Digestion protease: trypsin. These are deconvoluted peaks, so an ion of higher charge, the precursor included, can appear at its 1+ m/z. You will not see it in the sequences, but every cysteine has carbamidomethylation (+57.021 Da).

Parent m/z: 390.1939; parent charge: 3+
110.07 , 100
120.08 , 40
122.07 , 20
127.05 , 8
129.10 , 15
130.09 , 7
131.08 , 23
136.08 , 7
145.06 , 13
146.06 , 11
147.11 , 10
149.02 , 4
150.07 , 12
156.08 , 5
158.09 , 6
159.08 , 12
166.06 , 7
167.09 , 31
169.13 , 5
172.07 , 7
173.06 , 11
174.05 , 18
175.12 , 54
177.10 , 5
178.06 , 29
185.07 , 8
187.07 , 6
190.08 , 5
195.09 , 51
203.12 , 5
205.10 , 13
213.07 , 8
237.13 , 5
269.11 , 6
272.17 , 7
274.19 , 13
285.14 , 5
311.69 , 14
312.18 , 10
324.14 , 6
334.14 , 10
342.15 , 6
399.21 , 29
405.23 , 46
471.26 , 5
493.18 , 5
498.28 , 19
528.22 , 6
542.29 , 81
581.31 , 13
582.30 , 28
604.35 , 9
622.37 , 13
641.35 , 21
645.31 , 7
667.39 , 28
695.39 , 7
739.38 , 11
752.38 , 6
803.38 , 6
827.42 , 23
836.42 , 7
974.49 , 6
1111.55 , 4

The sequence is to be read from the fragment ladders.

Precursor neutral mass is 1167.560 Da (m/z 390.1939, charge state 3+).

y-ion ladder, read starting at the C-terminus, from H2O plus a proton (19.018):
y1 175.12: +156.10 = R
y2 274.19: +99.07 = V
y3 405.23: +131.04 = M
y4 542.29: +137.06 = H
y5 641.35: +99.06 = V
y(n) 827.42: +186.07 = a gap that may be W, or A + D, or E + G (this step gives no order)
y(n) 974.49: +147.07 = F
y(n) 1111.55: +137.06 = H
Gap from the last y ion to MH+: 57.02 = G

b ions, from the N-terminus, starting at a proton (1.007):
b2 195.09: +194.08 = a gap that may be G + H (this step gives no order)
b3 342.15: +147.06 = F
b(n) 528.22: +186.07 = a gap that may be W, or A + D, or E + G (this step gives no order)

Combined: GHF{186.07}VHMVR. These steps give only the mass of each gap.

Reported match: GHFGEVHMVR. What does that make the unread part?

Gap 186.07 -> GE (186.064)
Peptide mass: 1167.561 Da (calculated).

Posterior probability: 99%
Labelled peaks: 175.12 = y1, 274.19 = y2, 405.23 = y3, 542.29 = y4, 641.35 = y5, 827.42 = y7, 974.49 = y8, 1111.55 = y9, 195.09 = b2, 342.15 = b3, 528.22 = b5, 158.09 = y1-NH3, 752.38 = y6-H2O, 324.14 = b3-H2O, 167.09 = a2, 159.08 = internal-GE-CO, 177.10 = internal-FG-CO, 187.07 = internal-GE, 205.10 = internal-FG, 237.13 = internal-VH, 269.11 = internal-HM, 285.14 = internal-HF, 334.14 = internal-FGE, 110.07 = Imm-H, 120.08 = Imm-F